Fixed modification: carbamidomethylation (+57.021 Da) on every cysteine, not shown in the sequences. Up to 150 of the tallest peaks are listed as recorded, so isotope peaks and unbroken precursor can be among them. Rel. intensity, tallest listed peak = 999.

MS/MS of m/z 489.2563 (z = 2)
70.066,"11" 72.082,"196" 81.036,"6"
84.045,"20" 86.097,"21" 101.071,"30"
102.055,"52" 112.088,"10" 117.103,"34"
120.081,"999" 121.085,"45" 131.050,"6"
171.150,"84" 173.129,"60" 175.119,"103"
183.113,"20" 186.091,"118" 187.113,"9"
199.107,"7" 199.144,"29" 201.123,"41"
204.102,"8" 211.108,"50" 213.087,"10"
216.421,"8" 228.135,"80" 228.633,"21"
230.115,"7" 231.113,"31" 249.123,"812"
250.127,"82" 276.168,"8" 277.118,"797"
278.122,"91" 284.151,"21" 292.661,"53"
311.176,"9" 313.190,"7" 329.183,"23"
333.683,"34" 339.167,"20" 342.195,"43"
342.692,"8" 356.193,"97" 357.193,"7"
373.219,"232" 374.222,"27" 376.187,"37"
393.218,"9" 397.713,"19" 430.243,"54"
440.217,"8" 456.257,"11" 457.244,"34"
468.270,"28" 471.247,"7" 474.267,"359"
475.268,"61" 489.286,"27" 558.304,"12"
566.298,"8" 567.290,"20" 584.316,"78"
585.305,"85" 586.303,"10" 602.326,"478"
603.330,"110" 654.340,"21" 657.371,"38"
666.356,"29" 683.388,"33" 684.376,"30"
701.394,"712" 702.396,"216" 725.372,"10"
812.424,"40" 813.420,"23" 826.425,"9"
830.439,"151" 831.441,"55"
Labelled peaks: 175.119 y_1 | 276.168 y_2 | 373.219 y_3 | 474.267 y_4 | 602.326 y_5 | 701.394 y_6 | 830.439 y_7 | 277.118 b_2 | 376.187 b_3 | 356.193 y_3-NH3 | 456.257 y_4-H2O | 457.244 y_4-NH3 | 228.633 y_4-H2O²⁺ | 584.316 y_5-H2O | 585.305 y_5-NH3 | 292.661 y_5-H2O²⁺ | 683.388 y_6-H2O | 342.195 y_6-H2O²⁺ | 812.424 y_7-H2O | 249.123 a_2 | 199.107 int. TP | 228.135 int. VQ | 230.115 int. QT | 329.183 int. VQT | 70.066 imm P | 72.082 imm V | 84.045 imm E-H2O | 101.071 imm Q | 102.055 imm E | 112.088 imm R-NH3 | 120.081 imm F | 121.085 imm F+i | 250.127 a_2+i | 278.122 b_2+i | 357.193 y_3-NH3+i | 374.222 y_3+i | 475.268 y_4+i | 586.303 y_5-NH3+i | 603.330 y_5+i | 702.396 y_6+i | 831.441 y_7+i
What it could be:
- FEVQTPTR, almost certain
Share of listed intensity explained: 87%
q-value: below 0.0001
Source protein: Large ribosomal subunit protein uL6 (rplF, Q0RRQ6)

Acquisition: Sampled organism(s): Frankia alni ACN14a. The proteins were cleaved with trypsin. Data acquired on Q Exactive.